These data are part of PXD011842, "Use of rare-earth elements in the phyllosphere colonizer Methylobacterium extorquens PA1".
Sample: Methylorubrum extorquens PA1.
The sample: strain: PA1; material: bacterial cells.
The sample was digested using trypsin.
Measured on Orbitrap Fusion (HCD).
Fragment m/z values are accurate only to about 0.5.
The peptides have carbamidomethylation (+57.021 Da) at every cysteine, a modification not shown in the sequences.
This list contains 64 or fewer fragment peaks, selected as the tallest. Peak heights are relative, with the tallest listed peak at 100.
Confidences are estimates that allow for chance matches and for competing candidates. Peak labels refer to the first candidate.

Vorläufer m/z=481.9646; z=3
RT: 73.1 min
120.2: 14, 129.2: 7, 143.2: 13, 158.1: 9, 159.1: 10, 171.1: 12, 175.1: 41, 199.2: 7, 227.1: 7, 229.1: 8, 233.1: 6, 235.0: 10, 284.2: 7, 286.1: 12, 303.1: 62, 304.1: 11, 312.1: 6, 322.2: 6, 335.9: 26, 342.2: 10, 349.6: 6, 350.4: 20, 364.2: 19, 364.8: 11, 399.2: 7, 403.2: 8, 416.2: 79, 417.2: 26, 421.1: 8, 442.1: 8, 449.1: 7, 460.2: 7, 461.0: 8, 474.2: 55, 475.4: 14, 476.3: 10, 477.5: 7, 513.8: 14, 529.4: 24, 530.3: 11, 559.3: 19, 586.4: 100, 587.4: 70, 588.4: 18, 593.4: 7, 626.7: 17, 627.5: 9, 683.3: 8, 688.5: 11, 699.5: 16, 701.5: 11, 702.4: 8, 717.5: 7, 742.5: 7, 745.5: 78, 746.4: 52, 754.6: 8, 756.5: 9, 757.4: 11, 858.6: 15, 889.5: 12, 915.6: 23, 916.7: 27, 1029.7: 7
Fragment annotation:
* 175.1 = y1 +R
* 303.1 = y3 +GA
* 416.2 = y4 +L
* 529.4 = y5 +L
* 586.4 = y6 +G
* 699.5 = y7 +L
* 350.4 = y7^2
* 756.5 = y8 +G
* 403.2 = b3 +RVF
* 474.2 = b4 +A
* 688.5 = b6 +LT
* 745.5 = b7 +G
* 858.6 = b8 +L
* 915.6 = b9 +G
* 158.1 = y1-NH3
* 399.2 = y4-NH3
* 364.2 = b7-H2O^2
* 129.2 = a1
* 120.2 = imm F
* 417.2 = y4 13C
* 475.4 = b4 13C
* 530.3 = y5 13C
Possible peptides:
  RVFALTGLGLLGAR	near certain
Mods: none | Elemental formula: C66H114N20O16 | Monoisotopic mass: 1442.8722 Da | Matched intensity: 55% | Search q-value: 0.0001 | Precursor neutral mass: 1442.872 Da | Residues whose order the peaks leave open: R1-F3, L5-T6, G12-A13